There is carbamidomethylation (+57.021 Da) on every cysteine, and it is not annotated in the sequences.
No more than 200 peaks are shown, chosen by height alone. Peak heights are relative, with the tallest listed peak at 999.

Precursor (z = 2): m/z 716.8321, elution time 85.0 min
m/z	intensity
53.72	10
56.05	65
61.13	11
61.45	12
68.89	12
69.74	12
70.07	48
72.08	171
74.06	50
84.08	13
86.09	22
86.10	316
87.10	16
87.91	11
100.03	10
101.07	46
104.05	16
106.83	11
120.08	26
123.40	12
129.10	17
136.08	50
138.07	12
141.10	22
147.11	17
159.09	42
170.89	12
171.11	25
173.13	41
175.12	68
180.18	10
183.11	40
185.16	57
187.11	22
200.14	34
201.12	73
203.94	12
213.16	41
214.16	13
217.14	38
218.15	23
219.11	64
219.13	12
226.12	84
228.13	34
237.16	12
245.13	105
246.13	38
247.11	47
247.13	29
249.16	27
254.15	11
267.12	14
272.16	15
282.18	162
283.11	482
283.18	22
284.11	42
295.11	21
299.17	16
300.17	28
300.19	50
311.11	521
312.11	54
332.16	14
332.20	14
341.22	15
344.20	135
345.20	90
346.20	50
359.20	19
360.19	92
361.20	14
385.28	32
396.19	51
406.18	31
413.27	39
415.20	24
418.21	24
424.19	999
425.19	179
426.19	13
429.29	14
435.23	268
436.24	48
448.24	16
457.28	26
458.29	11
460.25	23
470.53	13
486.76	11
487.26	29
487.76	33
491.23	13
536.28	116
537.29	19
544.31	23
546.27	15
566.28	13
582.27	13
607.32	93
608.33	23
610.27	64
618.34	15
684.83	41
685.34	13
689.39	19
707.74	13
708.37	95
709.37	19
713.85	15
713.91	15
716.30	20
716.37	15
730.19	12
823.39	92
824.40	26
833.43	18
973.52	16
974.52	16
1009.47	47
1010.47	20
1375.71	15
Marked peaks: 175.12 (y1 +R); 435.23 (y3 +PY); 536.28 (y4 +T); 607.32 (y5 +A); 708.37 (y6 +T); 823.39 (y7 +D); 1009.47 (y8 +W); 311.11 (b2 +M[+15.9949]Y); 424.19 (b3 +I); 610.27 (b4 +W); 418.21 (y3-NH3); 247.11 (b2-CH4SO); 360.19 (b3-CH4SO); 406.18 (b3-H2O); 546.27 (b4-CH4SO); 283.11 (a2); 396.19 (a3); 582.27 (a4); 684.83 (precursor-CH4SO²⁺); 300.17 (int IW); 415.20 (int IWD); 70.07 (immonium P); 74.06 (immonium T); 86.10 (immonium L/I); 104.05 (immonium M); 136.08 (immonium Y); 159.09 (immonium W); 87.10 (immonium L/I isotope); 284.11 (a2 isotope); 312.11 (b2 isotope); 361.20 (b3-CH4SO isotope); 425.19 (b3 isotope); 436.24 (y3 isotope); 537.29 (y4 isotope); 608.33 (y5 isotope); 685.34 (precursor-CH4SO²⁺ isotope); 709.37 (y6 isotope); 824.40 (y7 isotope); 1010.47 (y8 isotope)
Shortlist:
1) M[+15.9949]YIWDTATPYR - 0.99
Formula: C66H93N15O19S; Calculated monoisotopic mass: 1431.6493 Da; Error: +0.3 ppm; Matched intensity: 63%; Protein's organism: Cryptococcus neoformans; Residues the ladder does not order: M1-Y2, P9-Y10
Likely interfering peptide: VTVLWNTVATEAK/2 at m/z 716.40, with 147.11 (y1); 201.12 (b2); 218.15 (y2); 300.19 (b3); 413.27 (b4); 448.24 (y4); 618.34 (y6); 833.43 (y8)

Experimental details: Species of origin: Cryptococcus neoformans VNI. Cells were broken by bead beating in lysis buffer and the cytoplasmic extract was cleaned on a concentrator gel. Proteins were reduced, alkylated and digested in-gel with trypsin. Label-free nanoLC-MS/MS was run on an EASY-nLC1000 with a Q Exactive HF. Proteolysis: trypsin. Acquired on Q Exactive HF.